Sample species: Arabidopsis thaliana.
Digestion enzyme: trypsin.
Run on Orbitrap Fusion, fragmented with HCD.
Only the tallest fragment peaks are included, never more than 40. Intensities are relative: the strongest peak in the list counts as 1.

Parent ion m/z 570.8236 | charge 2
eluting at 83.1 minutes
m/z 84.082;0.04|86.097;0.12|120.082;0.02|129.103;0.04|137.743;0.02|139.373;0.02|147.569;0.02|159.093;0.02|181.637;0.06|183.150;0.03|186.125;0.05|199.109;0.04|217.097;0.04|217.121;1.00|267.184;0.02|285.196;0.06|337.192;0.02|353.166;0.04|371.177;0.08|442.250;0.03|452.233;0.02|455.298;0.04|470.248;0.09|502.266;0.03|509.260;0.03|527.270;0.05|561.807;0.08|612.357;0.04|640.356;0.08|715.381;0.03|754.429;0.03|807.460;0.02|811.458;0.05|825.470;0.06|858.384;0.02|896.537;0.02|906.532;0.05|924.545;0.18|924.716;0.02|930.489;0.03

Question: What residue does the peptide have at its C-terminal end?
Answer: That is threonine (T).

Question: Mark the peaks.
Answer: 84.082 -> imm. K-17, 86.097 -> imm. L/I, 159.093 -> imm. W, 186.125 -> b2, 199.109 -> y2-18, 217.121 -> y2, 267.184 -> b3-18, 285.196 -> b3, 353.166 -> internal-PSW-18, 371.177 -> internal-PSW, 470.248 -> internal-VPSW, 527.270 -> internal-PSWVG, 640.356 -> internal-PSWVGI, 754.429 -> b7, 811.458 -> b8, 906.532 -> b9-18, 924.545 -> b9

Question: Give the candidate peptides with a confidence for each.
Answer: GKVPSWVGIPT, probability 99%

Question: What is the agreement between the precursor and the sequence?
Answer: Expected m/z 570.8242; deviation -1.1 ppm.

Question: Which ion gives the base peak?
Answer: m/z 217.121 is assigned as y2, that is, the last 2 residues (PT), charge 1+.

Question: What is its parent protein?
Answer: Alpha-glucan water dikinase 1, chloroplastic (GWD1, Q9SAC6), residues 1105 to 1115; it is shared, with other genes numbering 3.

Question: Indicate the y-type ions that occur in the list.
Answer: y2.